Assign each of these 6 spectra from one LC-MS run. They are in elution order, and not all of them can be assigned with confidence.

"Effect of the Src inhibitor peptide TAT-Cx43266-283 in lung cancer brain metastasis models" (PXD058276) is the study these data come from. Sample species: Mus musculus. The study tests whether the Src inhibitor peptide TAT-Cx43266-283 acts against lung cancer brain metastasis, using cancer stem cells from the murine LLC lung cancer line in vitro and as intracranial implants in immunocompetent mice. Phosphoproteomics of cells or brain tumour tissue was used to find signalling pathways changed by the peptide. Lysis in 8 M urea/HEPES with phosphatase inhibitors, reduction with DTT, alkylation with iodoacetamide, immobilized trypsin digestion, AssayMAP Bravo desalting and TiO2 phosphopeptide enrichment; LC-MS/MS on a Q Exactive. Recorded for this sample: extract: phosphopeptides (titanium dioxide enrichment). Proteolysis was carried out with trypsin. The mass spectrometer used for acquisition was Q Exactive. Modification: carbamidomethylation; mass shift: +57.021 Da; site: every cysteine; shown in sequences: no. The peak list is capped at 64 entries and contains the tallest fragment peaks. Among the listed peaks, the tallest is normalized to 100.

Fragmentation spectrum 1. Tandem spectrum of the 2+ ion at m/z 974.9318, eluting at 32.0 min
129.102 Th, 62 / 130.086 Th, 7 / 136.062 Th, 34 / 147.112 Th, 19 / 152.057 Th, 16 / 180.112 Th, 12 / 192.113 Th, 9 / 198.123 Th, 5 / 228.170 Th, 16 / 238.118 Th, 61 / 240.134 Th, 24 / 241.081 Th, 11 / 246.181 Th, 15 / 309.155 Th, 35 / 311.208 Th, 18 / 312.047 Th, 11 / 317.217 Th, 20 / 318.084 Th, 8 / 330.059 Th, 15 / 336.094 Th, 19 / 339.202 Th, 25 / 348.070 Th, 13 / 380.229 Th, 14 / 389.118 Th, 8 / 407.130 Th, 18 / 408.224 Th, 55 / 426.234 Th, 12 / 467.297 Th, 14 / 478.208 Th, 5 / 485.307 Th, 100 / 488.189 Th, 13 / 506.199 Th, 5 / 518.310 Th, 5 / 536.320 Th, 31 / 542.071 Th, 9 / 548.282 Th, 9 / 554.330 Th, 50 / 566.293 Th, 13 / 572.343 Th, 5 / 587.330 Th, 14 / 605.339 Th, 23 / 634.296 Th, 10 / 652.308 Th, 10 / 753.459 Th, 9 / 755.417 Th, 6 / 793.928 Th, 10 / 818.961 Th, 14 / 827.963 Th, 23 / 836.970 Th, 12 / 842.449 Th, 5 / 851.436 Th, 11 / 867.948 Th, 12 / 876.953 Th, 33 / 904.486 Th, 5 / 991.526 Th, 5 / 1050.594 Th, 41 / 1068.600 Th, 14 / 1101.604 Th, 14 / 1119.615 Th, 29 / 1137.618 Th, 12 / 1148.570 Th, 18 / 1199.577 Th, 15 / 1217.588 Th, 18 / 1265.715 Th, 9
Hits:
1) S[+79.9663]PAAVKS[+79.9663]PAEAKS[+79.9663]PAAVK: 95%
Identified fragments: y1-H2O+ at 129.102 | y1-NH3+ at 130.086 | y1+ at 147.112 | y2-H2O+ at 228.170 | b3-H3PO4+ at 238.118 | internal PAA at 240.134 | y2+ at 246.181 | b4-H3PO4+ at 309.155 | y3+ at 317.217 | b3-H2O+ at 318.084 | b3+ at 336.094 | internal PAAV at 339.202 | b4-H2O+ at 389.118 | b4+ at 407.130 | b5-H3PO4+ at 408.224 | internal PAAVK at 467.297 | a5+ at 478.208 | y5+ at 485.307 | b5-H2O+ at 488.189 | b5+ at 506.199 | b6-H3PO4+ at 536.320 | y6-H3PO4+ at 554.330 | b6+ at 634.296 | y6+ at 652.308 | y8-H3PO4+ at 753.459 | y17-H3PO4++ at 842.449 | y8+ at 851.436 | y11-H3PO4+ at 1050.594 | y11+ at 1148.570 | b12-H3PO4+ at 1199.577 | y12-H3PO4+ at 1217.588

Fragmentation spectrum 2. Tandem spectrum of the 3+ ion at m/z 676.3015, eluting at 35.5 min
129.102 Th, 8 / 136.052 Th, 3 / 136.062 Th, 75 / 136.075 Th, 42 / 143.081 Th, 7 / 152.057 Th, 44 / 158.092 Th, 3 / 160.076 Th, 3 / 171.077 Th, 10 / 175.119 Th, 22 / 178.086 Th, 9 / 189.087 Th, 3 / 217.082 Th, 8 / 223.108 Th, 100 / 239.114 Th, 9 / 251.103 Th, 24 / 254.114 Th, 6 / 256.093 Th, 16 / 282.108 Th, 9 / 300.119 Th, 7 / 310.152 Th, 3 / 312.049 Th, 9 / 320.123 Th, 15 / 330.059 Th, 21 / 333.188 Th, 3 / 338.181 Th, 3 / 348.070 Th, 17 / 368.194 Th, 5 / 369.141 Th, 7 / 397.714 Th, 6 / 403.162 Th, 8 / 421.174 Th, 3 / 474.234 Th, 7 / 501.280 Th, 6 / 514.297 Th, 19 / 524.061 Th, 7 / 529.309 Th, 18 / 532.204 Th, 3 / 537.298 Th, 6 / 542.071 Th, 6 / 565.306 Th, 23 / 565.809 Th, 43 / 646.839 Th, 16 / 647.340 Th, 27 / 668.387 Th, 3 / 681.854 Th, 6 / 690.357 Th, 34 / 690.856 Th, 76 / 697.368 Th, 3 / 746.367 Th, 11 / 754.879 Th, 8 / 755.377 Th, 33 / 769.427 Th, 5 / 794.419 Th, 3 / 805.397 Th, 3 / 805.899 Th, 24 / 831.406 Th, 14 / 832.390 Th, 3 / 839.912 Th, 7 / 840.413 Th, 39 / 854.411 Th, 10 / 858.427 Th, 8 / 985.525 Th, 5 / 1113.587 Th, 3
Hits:
1) SYS[+79.9663]TESYGASQTRPVSAR: 95%
Identified fragments: imm Y at 136.075 | y1-NH3+ at 158.092 | y1+ at 175.119 | a2+ at 223.108 | b2+ at 251.103 | b3-H3PO4+ at 320.123 | y3+ at 333.188 | b4-H3PO4+ at 421.174 | y9++ at 501.280 | y5+ at 529.309 | y11++ at 565.306 | y12++ at 646.839 | y6-NH3+ at 668.387 | y13++ at 690.357 | y14-NH3++ at 746.367 | y14++ at 754.879 | y7-NH3+ at 769.427 | y15++ at 805.397 | y16-H3PO4++ at 839.912

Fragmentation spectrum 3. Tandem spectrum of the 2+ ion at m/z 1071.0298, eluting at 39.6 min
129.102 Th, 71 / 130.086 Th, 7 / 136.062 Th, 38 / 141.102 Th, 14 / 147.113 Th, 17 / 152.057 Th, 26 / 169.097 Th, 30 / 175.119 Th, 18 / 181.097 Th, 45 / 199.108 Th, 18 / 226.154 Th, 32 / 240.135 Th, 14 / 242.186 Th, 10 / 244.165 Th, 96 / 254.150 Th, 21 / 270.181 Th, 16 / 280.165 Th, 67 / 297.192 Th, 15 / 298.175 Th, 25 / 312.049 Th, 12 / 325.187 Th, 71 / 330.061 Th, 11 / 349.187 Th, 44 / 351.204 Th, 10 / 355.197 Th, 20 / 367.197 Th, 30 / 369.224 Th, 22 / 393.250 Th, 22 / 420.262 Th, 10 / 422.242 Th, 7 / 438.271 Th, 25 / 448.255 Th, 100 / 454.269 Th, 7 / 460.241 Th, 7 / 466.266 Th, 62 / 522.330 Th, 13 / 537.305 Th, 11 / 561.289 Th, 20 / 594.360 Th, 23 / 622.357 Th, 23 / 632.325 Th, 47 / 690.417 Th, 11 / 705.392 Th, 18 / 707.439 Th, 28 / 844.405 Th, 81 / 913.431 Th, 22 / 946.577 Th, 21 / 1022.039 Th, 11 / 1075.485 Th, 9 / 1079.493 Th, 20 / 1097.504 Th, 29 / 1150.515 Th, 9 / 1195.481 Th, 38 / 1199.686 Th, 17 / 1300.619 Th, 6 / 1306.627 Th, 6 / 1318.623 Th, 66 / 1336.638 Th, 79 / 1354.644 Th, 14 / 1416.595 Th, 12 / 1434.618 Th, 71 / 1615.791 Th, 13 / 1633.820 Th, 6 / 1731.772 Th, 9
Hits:
1) LKPAPTVPAAPSS[+79.9663]PDATSEPK: 95%
Identified fragments: y1-H2O+ at 129.102 | y1-NH3+ at 130.086 | y1+ at 147.113 | y2-H2O+ at 226.154 | internal PAA at 240.135 | b2+ at 242.186 | y2+ at 244.165 | internal PTV-H2O at 280.165 | internal KPA at 297.192 | internal PTV at 298.175 | y3-H2O+ at 355.197 | internal PAPT at 367.197 | b4-NH3+ at 393.250 | y4+ at 460.241 | internal PAPTV at 466.266 | internal PTVPAA at 537.305 | y5+ at 561.289 | y6+ at 632.325 | b7-NH3+ at 690.417 | b7+ at 707.439 | y8+ at 844.405 | y9-H3PO4+ at 913.431 | b10+ at 946.577 | p-H3PO4++ at 1022.039 | y11-H3PO4+ at 1097.504 | y11+ at 1195.481 | b13-H3PO4+ at 1199.686 | y14-H3PO4+ at 1336.638 | y14-H2O+ at 1416.595 | y14+ at 1434.618 | y17-H3PO4+ at 1633.820 | y17+ at 1731.772

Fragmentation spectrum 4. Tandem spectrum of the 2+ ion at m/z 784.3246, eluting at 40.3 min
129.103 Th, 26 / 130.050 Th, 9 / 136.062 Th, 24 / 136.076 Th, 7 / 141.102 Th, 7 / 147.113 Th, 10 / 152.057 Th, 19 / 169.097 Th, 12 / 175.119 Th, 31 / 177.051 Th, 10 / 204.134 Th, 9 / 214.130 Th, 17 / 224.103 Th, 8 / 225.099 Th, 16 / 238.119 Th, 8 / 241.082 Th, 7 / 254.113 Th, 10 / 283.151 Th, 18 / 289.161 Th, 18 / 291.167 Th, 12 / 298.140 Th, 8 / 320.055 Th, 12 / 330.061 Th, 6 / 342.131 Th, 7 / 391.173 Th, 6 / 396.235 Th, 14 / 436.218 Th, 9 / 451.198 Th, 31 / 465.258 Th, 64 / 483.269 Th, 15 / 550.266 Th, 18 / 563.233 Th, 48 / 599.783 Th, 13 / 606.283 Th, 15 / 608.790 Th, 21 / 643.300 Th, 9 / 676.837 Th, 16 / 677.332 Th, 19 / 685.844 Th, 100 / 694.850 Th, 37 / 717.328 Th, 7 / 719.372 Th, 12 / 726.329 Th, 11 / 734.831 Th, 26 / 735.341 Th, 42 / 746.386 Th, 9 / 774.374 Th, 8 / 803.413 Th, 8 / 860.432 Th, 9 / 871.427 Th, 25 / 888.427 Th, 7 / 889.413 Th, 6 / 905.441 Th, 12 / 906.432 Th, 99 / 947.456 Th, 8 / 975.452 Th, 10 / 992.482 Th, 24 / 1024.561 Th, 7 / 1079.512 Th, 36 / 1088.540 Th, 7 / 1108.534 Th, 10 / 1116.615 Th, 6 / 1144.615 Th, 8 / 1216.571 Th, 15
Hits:
1) S[+79.9663]PSHSSWLSTEGGR: 55%
2) SPS[+79.9663]HSSWLSTEGGR: 35%
The peaks do not settle the modification site.
Identified fragments under the best match: y1+ at 175.119 | y2-H2O+ at 214.130 | b3-H3PO4+ at 254.113 | y3+ at 289.161 | b4-H3PO4+ at 391.173 | y11-H2O++ at 599.783 | y6+ at 606.283 | y11++ at 608.790 | y12-H2O++ at 643.300 | y7+ at 719.372 | p-H3PO4++ at 735.341 | y8-NH3+ at 888.427 | y8+ at 905.441 | y9-NH3+ at 975.452 | y9+ at 992.482 | y10+ at 1079.512 | y11+ at 1216.571

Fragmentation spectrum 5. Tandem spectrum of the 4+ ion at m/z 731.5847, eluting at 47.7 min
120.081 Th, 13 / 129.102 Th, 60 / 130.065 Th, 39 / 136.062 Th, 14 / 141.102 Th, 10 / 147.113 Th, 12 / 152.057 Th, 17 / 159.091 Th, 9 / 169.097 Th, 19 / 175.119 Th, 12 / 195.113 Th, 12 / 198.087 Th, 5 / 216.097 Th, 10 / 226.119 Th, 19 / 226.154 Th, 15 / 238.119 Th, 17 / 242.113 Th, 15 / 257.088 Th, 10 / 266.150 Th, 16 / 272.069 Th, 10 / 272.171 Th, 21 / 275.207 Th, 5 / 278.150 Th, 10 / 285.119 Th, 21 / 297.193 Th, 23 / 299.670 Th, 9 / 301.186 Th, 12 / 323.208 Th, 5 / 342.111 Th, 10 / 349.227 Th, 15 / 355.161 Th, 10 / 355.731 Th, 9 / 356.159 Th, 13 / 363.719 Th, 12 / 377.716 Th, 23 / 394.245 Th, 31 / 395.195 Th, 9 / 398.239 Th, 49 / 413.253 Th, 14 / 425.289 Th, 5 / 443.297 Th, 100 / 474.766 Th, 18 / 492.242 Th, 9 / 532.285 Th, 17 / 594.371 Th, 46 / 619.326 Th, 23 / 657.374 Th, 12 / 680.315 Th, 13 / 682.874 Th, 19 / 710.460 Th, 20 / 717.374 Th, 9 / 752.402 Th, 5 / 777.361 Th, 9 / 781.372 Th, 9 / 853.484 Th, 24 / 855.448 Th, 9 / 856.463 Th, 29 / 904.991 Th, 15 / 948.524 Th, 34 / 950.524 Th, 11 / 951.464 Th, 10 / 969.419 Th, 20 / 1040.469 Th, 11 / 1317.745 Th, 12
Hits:
1) KPPAPPS[+79.9663]PVQSQS[+79.9663]PS[+79.9663]TNWSPAVPAKK: 30%
2) KPPAPPS[+79.9663]PVQSQS[+79.9663]PSTNWS[+79.9663]PAVPAKK: 25%
3) KPPAPPS[+79.9663]PVQSQS[+79.9663]PST[+79.9663]NWSPAVPAKK: 15%
4) KPPAPPS[+79.9663]PVQS[+79.9663]QSPS[+79.9663]TNWSPAVPAKK: 10%
The peaks do not settle the modification site.
Identified fragments under the best match: y1-H2O+ at 129.102 | y1+ at 147.113 | imm W at 159.091 | b2+ at 226.154 | internal PPA at 266.150 | y2+ at 275.207 | internal PAK at 297.193 | b3+ at 323.208 | y7++ at 355.731 | b8-H3PO4++ at 377.716 | b4+ at 394.245 | y4-H2O+ at 425.289 | y4+ at 443.297 | b7-H3PO4+ at 657.374 | y13-H3PO4++ at 682.874 | y7+ at 710.460 | b9-H3PO4+ at 853.484 | b9+ at 951.464

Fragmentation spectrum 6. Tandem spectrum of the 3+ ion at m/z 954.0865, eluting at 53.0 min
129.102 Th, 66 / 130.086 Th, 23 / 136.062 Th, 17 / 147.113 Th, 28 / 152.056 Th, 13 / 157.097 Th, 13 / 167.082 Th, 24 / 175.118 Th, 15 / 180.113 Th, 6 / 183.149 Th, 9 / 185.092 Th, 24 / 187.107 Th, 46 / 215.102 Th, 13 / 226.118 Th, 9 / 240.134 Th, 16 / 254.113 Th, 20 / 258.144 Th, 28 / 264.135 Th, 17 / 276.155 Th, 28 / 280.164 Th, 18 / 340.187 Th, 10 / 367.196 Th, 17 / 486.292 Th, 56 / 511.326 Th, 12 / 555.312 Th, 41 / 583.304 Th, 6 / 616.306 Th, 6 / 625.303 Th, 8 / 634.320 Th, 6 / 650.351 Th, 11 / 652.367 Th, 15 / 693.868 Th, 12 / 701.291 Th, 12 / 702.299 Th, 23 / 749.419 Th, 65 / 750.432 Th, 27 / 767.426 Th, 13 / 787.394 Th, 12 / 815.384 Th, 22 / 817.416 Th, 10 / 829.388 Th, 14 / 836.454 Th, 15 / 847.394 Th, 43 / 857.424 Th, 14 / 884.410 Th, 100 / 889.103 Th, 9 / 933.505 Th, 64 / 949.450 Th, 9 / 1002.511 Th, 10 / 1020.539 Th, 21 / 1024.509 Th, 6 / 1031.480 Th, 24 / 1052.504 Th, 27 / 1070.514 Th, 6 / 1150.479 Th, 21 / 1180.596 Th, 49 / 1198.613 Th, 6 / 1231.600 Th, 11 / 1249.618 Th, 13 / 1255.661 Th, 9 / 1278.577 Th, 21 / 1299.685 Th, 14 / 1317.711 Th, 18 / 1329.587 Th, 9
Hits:
1) DVSDERLS[+79.9663]PAKSPS[+79.9663]LSPSPPS[+79.9663]PIEK: 60%
2) DVSDERLS[+79.9663]PAKS[+79.9663]PSLSPSPPS[+79.9663]PIEK: 30%
3) DVSDERLS[+79.9663]PAKSPSLS[+79.9663]PSPPS[+79.9663]PIEK: 5%
The peaks do not settle the modification site.
Identified fragments under the best match: y1-H2O+ at 129.102 | y1-NH3+ at 130.086 | y1+ at 147.113 | internal SP-CO at 157.097 | internal SP-H2O at 167.082 | internal SP at 185.092 | a2+ at 187.107 | b2+ at 215.102 | y2-H2O+ at 258.144 | y2+ at 276.155 | internal PIE at 340.187 | y4+ at 486.292 | y5-H3PO4+ at 555.312 | y11++ at 616.306 | b12-H3PO4++ at 634.320 | y6-H3PO4+ at 652.367 | internal PPS[+79.9663]PIE at 701.291 | b6+ at 702.299 | y7-H3PO4+ at 749.419 | a7+ at 787.394 | b7+ at 815.384 | y7-H2O+ at 829.388 | y8-H3PO4+ at 836.454 | y7+ at 847.394 | b8-H3PO4+ at 884.410 | y9-H3PO4+ at 933.505 | y10-H3PO4+ at 1020.539 | y9+ at 1031.480 | b10-H3PO4+ at 1052.504 | b10+ at 1150.479 | b11-H3PO4+ at 1180.596 | y11+ at 1231.600 | b11+ at 1278.577